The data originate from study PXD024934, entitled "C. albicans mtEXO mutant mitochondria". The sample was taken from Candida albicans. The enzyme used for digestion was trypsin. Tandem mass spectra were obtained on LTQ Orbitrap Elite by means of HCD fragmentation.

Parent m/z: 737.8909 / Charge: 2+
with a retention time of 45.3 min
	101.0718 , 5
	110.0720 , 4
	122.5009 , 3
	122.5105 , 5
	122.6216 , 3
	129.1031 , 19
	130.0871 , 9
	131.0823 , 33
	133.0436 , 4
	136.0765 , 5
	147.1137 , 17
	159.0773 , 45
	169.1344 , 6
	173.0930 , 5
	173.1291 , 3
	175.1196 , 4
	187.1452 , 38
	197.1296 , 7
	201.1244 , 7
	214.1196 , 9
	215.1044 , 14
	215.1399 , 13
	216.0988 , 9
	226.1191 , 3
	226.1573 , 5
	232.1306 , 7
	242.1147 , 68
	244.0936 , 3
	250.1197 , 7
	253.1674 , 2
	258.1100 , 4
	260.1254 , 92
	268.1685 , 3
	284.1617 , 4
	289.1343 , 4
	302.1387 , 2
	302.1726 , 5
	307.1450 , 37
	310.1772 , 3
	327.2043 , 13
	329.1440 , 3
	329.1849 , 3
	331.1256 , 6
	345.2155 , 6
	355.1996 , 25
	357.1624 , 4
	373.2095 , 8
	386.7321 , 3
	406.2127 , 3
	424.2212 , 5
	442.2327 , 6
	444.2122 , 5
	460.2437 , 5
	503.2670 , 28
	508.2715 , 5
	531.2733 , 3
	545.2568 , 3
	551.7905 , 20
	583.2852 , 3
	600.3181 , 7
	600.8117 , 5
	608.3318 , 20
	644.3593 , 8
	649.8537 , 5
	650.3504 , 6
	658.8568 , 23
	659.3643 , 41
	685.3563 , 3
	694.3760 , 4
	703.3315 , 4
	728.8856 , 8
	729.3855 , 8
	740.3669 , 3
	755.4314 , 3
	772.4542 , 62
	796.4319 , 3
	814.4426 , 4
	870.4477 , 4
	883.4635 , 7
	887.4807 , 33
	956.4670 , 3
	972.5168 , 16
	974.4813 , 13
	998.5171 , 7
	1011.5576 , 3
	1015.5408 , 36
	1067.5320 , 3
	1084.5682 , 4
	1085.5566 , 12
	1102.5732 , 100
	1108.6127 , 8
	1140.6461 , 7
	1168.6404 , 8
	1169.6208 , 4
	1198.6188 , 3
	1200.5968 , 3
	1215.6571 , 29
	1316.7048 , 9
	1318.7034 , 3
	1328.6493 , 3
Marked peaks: {"1102.5732": "y9+", "260.1254": "b3+", "242.1147": "b3-H2O+", "772.4542": "y6+", "159.0773": "b2+", "659.3643": "y5+", "187.1452": "int. TL-CO", "307.1450": "y2+", "1015.5408": "y8+", "887.4807": "y7+", "131.0823": "a2+", "1215.6571": "y10+", "503.2670": "y4+", "355.1996": "b4-H2O+", "658.8568": "y11++", "551.7905": "y9++", "608.3318": "y10++", "129.1031": "y1-H2O+", "147.1137": "y1+", "972.5168": "b9+", "215.1399": "int. TL", "1085.5566": "y9-NH3+", "1316.7048": "y11+", "216.0988": "int. SQ", "130.0871": "y1-NH3+", "729.3855": "precursor-NH3++", "728.8856": "precursor-H2O++", "1168.6404": "b11+", "373.2095": "b4+", "232.1306": "a3+", "201.1244": "int. LS", "197.1296": "int. PV", "1140.6461": "a11+", "998.5171": "y8-NH3+", "442.2327": "b5-H2O+", "169.1344": "int. PV-CO", "331.1256": "int. SQD", "345.2155": "a4+", "650.3504": "y11-H2O++ isotope", "649.8537": "y11-H2O++", "302.1726": "int. TLS", "173.0930": "int. AT", "460.2437": "b5+", "444.2122": "int. LSQD", "508.2715": "y8++", "101.0718": "immonium Q", "289.1343": "y2-H2O+", "357.1624": "int. PVC[+57.0215]", "133.0436": "immonium C(cam)", "703.3315": "b7+", "1084.5682": "y9-H2O+", "870.4477": "y7-NH3+", "694.3760": "y12++", "284.1617": "int. TLS-H2O", "406.2127": "y3+", "244.0936": "int. QD", "329.1849": "int. LSQ", "386.7321": "y6++", "173.1291": "int. LS-CO", "755.4314": "y6-NH3+"}
Best candidate: SATLSQDIRPVC[+57.0215]K (confidence 0.99)
Chemical formula: C61H107N19O21S | Calculated mass: 1473.7610 Da | Intensity explained: 84% | From protein: ATP-dependent RNA helicase SUB2 (SUB2, A0A1D8PKZ3) | Location: 234-246 | Species: Candida albicans | Measured neutral mass: 1473.767 Da | Residues whose order the peaks leave open: none